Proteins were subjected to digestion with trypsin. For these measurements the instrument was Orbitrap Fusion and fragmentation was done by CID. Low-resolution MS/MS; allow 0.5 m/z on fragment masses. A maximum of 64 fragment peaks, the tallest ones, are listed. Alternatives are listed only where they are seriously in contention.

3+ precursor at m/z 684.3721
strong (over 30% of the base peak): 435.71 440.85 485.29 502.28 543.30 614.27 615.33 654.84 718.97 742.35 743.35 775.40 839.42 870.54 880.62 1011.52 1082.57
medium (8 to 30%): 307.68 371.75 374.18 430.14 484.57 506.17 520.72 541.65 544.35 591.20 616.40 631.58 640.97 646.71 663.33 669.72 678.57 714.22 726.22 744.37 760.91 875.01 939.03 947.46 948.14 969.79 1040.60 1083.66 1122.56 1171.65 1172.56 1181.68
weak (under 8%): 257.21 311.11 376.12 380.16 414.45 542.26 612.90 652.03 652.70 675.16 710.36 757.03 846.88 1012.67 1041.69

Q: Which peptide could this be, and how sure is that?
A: [TMT6plex]-EALAQQVAMHQIQAQR (near certain, 99%)

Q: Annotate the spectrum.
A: 374.18 y3 | 430.14 b2 | 440.85 y7^2 | 485.29 y4-17 or b7^2 | 502.28 y4 | 506.17 y8^2 | 520.72 b8^2 | 542.26 y9^2 | 543.30 b3 | 544.35 b3 13C | 591.20 y10^2 | 614.27 b4 | 615.33 y5 | 616.40 y5 13C | 654.84 b10^2 | 678.57 prec-18^3 | 718.97 b11^2 | 742.35 b5 | 743.35 y6 | 744.37 y6 13C | 775.40 b12^2 | 839.42 b13^2 | 846.88 y15^2 | 870.54 b6 | 875.01 b14^2 | 880.62 y7 | 939.03 b15^2 | 1011.52 y8 | 1012.67 y8 13C | 1040.60 b8 | 1041.69 b8 13C | 1082.57 y9 | 1083.66 y9 13C | 1171.65 b9 | 1172.56 b9 13C | 1181.68 y10

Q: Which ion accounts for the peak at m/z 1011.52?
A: The ion y8 accounts for m/z 1011.52: the last 8 residues (MHQIQAQR), charge 1+.

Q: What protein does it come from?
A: Uncharacterized protein (PAPYR_2357, A0ABQ8UQ68), residues 355 to 370.

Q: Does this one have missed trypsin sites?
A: No site was missed.

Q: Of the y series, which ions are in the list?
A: y3, y4, y5, y6, y7, y8, y9, y10 and y15.